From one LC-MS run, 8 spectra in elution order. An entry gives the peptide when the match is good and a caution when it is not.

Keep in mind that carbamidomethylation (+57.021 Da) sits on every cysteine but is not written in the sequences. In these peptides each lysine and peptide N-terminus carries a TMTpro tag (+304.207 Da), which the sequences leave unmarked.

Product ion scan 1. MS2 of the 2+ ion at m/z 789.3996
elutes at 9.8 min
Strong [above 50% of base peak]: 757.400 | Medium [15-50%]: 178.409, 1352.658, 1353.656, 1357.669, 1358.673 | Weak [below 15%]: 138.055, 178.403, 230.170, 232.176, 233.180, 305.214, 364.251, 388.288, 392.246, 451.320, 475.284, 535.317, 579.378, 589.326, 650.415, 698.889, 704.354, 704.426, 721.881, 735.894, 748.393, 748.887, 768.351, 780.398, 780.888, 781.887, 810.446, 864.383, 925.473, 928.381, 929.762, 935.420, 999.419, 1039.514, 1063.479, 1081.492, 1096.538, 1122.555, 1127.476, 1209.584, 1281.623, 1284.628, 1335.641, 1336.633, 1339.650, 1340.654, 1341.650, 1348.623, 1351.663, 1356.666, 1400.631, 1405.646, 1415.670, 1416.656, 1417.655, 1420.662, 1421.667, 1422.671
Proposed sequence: SM[+15.9949]NDCAQK
Conf.: probable
Fragment assignments: 451.32 = y1; 579.38 = y2; 650.42 = y3; 810.45 = y4; 925.47 = y5; 1039.51 = y6; 392.25 = b1; 768.35 = b4; 928.38 = b5; 999.42 = b6; 1127.48 = b7; 1122.56 = y7-64; 475.28 = b2-64; 589.33 = b3-64; 704.35 = b4-64; 864.38 = b5-64; 935.42 = b6-64; 1063.48 = b7-64; 364.25 = a1; 757.40 = precursor-64^2; 780.40 = precursor-18^2; 780.89 = precursor-17^2; 305.21 = intact tag

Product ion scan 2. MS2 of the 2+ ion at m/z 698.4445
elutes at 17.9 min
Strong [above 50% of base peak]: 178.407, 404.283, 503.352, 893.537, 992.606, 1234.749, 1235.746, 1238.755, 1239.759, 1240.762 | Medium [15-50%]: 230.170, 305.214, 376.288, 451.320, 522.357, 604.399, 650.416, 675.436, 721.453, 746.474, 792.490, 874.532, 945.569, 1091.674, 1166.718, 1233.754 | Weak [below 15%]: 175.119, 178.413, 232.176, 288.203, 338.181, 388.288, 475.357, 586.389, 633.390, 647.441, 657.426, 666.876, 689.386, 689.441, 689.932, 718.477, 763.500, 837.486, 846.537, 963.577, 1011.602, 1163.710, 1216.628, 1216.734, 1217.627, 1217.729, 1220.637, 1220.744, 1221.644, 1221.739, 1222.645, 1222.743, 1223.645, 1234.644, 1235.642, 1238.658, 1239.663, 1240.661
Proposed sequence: VVTAAQAK
Conf.: confident
Fragment assignments: 451.32 = y1; 522.36 = y2; 650.42 = y3; 721.45 = y4; 792.49 = y5; 893.54 = y6; 992.61 = y7; 404.28 = b1; 503.35 = b2; 604.40 = b3; 675.44 = b4; 746.47 = b5; 874.53 = b6; 945.57 = b7; 633.39 = y3-17; 586.39 = b3-18; 657.43 = b4-18; 376.29 = a1; 475.36 = a2; 647.44 = a4; 718.48 = a5; 846.54 = a6; 689.44 = precursor-18^2; 689.93 = precursor-17^2; 305.21 = intact tag

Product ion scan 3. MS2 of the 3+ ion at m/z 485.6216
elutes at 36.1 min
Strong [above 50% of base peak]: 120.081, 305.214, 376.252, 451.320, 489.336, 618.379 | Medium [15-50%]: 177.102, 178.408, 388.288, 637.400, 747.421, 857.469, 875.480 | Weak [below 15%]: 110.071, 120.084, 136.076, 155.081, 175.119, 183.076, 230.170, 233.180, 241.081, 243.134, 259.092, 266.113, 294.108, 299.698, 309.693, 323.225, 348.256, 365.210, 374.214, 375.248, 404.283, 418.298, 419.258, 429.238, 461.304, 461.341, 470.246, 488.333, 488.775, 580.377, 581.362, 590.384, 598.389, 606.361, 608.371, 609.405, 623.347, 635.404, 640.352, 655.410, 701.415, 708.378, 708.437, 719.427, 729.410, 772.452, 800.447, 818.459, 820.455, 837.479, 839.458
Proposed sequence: none found

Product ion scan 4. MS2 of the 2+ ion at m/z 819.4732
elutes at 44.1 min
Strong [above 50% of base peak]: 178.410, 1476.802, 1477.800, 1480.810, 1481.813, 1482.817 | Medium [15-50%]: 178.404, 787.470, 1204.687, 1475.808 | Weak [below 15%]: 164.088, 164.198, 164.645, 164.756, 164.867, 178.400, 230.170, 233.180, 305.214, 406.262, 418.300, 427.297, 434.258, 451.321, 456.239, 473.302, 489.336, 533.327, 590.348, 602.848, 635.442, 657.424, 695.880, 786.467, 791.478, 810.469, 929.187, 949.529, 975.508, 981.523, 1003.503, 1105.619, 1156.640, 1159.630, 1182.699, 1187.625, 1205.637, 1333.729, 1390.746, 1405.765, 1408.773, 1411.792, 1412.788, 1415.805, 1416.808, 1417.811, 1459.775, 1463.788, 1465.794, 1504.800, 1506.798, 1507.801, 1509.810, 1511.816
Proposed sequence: EVGVYEALK plus a sodium ion in place of a proton (+21.982 Da), site not determined
Conf.: possible
Fragment assignments: 451.32 = y1; 635.44 = y3; 786.47 = y4; 949.53 = y5; 1105.62 = y7; 1204.69 = y8; 602.85 = y8^2; 434.26 = b1; 533.33 = b2; 590.35 = b3; 1003.50 = b6; 1187.63 = b8; 406.26 = a1; 975.51 = a6; 1159.63 = a8; 810.47 = precursor-18^2; 305.21 = intact tag

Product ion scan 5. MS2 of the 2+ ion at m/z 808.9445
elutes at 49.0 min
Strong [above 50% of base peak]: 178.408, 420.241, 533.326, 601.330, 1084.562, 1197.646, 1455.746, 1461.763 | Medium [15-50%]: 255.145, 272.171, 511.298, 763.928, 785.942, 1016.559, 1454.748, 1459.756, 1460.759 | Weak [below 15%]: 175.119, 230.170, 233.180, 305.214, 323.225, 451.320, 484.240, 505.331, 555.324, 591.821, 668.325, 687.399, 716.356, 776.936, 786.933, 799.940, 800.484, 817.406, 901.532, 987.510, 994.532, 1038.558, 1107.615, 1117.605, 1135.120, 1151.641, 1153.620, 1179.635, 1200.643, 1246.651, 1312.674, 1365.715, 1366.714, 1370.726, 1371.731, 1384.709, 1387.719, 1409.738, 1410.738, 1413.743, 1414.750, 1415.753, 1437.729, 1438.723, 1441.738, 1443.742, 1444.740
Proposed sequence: DIPGLTDTT[+27.9949]VPR
Conf.: likely
Other candidates: DIPGLTDT[+27.9949]TVPR (unlikely)
The peaks do not settle the modification site.
Fragment assignments for the first candidate: 175.12 = y1; 272.17 = y2; 601.33 = y5; 716.36 = y6; 817.41 = y7; 987.51 = y9; 1084.56 = y10; 1197.65 = y11; 420.24 = b1; 533.33 = b2; 687.40 = b4; 800.48 = b5; 901.53 = b6; 1016.56 = b7; 1117.61 = b8; 1246.65 = b9; 255.15 = y2-17; 1179.64 = y11-18; 505.33 = a2; 799.94 = precursor-18^2; 484.24 = int PGLTD; 305.21 = intact tag

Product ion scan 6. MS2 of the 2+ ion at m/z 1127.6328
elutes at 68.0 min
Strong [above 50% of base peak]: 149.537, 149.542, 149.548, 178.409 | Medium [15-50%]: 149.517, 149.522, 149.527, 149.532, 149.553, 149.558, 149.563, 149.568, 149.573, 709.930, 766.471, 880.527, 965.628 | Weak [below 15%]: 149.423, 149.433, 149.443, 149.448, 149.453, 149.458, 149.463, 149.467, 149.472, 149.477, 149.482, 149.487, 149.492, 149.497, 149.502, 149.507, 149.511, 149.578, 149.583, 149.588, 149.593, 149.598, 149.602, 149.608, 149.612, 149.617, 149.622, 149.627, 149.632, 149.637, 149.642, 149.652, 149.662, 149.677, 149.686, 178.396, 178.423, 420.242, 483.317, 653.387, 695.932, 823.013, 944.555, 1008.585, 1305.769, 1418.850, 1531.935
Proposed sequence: DLKPENLLIDQQGY
Conf.: probable
Fragment assignments: 420.24 = b1; 965.63 = b3; 1305.77 = b6; 1418.85 = b7; 709.93 = b7^2; 1531.94 = b8; 766.47 = b8^2; 823.01 = b9^2; 880.53 = b10^2; 944.56 = b11^2; 1008.59 = b12^2

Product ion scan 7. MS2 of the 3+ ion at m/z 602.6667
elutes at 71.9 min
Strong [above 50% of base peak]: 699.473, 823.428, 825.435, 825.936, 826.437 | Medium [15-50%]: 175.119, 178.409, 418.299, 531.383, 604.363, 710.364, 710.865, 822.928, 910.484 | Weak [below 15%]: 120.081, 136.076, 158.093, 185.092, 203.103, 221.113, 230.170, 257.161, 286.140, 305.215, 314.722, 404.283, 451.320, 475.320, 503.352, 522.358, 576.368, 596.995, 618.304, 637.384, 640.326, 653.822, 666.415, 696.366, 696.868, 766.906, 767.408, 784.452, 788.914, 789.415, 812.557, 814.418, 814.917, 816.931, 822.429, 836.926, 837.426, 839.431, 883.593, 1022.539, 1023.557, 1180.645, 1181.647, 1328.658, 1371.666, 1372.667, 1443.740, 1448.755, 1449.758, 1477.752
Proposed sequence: LGEYGFQNALIVR plus a sodium ion in place of a proton (+21.982 Da), site not determined
Conf.: possible
Fragment assignments: 175.12 = y1; 1180.65 = y10; 418.30 = b1; 475.32 = b2; 789.42 = b4; 158.09 = y1-17; 257.16 = y2-17; 1371.67 = y12-17; 597.00 = precursor-17^3; 120.08 = imm F; 136.08 = imm Y; 305.22 = intact tag; 1181.65 = y10 M+1; 1372.67 = y12-17 M+1

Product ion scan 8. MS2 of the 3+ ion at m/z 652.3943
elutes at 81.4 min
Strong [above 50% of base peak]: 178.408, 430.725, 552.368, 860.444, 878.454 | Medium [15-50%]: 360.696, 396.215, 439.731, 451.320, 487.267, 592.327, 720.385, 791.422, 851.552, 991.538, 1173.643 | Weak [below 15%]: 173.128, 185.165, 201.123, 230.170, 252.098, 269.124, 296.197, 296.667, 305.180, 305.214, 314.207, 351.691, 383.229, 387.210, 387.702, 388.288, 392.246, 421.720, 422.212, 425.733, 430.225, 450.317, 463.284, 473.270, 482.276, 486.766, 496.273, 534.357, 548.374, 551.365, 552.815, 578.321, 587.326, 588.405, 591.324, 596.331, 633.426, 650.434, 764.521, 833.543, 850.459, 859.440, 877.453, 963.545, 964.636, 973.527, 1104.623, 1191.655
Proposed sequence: SAEQASILSLVTK
Conf.: confident
Fragment assignments: 451.32 = y1; 552.37 = y2; 764.52 = y4; 851.55 = y5; 964.64 = y6; 392.25 = b1; 463.28 = b2; 592.33 = b3; 720.39 = b4; 791.42 = b5; 878.45 = b6; 991.54 = b7; 1104.62 = b8; 1191.66 = b9; 534.36 = y2-18; 633.43 = y3-18; 833.54 = y5-18; 860.44 = b6-18; 973.53 = b7-18; 1173.64 = b9-18; 850.46 = a6; 963.55 = a7; 173.13 = int SI-28; 201.12 = int SI; 296.20 = int SIL-18; 314.21 = int SIL; 305.21 = intact tag

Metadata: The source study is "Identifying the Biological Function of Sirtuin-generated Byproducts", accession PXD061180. Derived from Homo sapiens. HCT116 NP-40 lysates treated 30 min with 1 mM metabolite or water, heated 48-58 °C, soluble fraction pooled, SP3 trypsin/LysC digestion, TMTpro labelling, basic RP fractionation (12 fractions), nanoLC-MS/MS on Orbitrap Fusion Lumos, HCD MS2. Recorded for this sample: strain: HCT116; material: cell lysate; extract: soluble fraction after 48-58 °C heat gradient; multiplexed treatments: water control, O-acetyl-ADP-ribose, ADP-ribose, nicotinamide, NAD, AMP (1 mM each). Protein digestion was performed with trypsin. The peptide ions were fragmented by HCD; the mass spectrometer was Orbitrap Fusion Lumos.